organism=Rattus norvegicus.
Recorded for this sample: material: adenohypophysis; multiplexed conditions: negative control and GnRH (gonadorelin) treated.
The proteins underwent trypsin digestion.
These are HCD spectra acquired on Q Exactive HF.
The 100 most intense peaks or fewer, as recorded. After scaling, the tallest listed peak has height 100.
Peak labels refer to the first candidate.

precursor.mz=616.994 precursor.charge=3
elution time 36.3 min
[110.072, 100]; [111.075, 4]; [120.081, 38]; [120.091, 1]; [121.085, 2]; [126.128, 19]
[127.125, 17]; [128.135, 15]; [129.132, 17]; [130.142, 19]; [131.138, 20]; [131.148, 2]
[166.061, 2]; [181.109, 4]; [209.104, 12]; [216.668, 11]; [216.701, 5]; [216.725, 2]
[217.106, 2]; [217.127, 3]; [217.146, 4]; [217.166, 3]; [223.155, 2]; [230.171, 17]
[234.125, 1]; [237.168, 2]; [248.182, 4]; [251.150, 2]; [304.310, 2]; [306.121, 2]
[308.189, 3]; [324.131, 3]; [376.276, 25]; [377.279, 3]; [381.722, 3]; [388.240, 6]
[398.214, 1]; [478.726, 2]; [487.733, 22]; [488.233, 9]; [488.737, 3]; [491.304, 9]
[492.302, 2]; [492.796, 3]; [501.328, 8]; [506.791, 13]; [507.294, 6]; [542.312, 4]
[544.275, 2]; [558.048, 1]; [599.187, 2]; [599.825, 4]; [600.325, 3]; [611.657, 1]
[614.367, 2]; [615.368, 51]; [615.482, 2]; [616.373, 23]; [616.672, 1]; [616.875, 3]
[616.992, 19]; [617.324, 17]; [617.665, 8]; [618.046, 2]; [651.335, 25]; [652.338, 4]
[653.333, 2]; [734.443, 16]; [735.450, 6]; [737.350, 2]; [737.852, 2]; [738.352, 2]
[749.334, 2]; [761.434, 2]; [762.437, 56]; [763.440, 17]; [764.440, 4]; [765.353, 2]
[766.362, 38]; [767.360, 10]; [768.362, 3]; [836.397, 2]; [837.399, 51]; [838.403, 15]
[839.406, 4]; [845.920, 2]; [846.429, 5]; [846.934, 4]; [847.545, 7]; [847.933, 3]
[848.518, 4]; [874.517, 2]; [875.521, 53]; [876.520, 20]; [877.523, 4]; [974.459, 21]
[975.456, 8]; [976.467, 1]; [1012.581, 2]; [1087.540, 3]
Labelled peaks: {"376.276": "y1", "491.304": "y2", "651.335": "y3", "766.362": "y4", "837.399": "y5", "974.459": "y6", "487.733": "y6^2+", "1087.540": "y7", "544.275": "y7^2+", "388.240": "b2", "501.328": "b3", "615.368": "b4", "762.437": "b5", "875.521": "b6", "1012.581": "b7", "506.791": "b7^2+", "542.312": "b8^2+", "599.825": "b9^2+", "737.350": "b11^2+", "749.334": "y4-NH3", "478.726": "y6-H2O^2+", "734.443": "a5", "616.992": "prec^3+", "181.109": "internal HA-CO", "209.104": "internal HA", "223.155": "internal LH-CO", "251.150": "internal LH", "324.131": "internal HAD", "110.072": "imm(H)", "120.081": "imm(F)", "230.171": "intact tag", "126.128": "reporter", "127.125": "reporter", "128.135": "reporter", "129.132": "reporter", "130.142": "reporter", "131.138": "reporter", "131.148": "reporter", "111.075": "imm(H) iso1", "121.085": "imm(F) iso1", "377.279": "y1 iso1", "488.233": "y6^2+ iso1", "488.737": "y6^2+ iso2", "507.294": "b7^2+ iso1", "600.325": "b9^2+ iso1", "616.373": "b4 iso1", "617.324": "prec^3+ iso1", "652.338": "y3 iso1", "735.450": "a5 iso1", "737.852": "b11^2+ iso1", "738.352": "b11^2+ iso2", "763.440": "b5 iso1", "764.440": "b5 iso2", "767.360": "y4 iso1", "768.362": "y4 iso2", "838.403": "y5 iso1", "839.406": "y5 iso2", "876.520": "b6 iso1", "877.523": "b6 iso2", "975.456": "y6 iso1", "976.467": "y6 iso2"}
Best match: [TMT6plex]-GTINFLHADC[Carbamidomethyl]DK[TMT6plex]
Match probability: 99%
Modifications: a TMT 6/10/11-plex tag on the N-terminus, carbamidomethylation on C10 and a TMT 6/10/11-plex tag on K12; Monoisotopic mass: 1847.9606 Da; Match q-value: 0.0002; Protein match: Endoplasmic reticulum resident protein 44 (Erp44, A6KJF6); Organism: Rattus norvegicus; Observed mass: 1847.960 Da; Order not shown by the fragments: G1-T2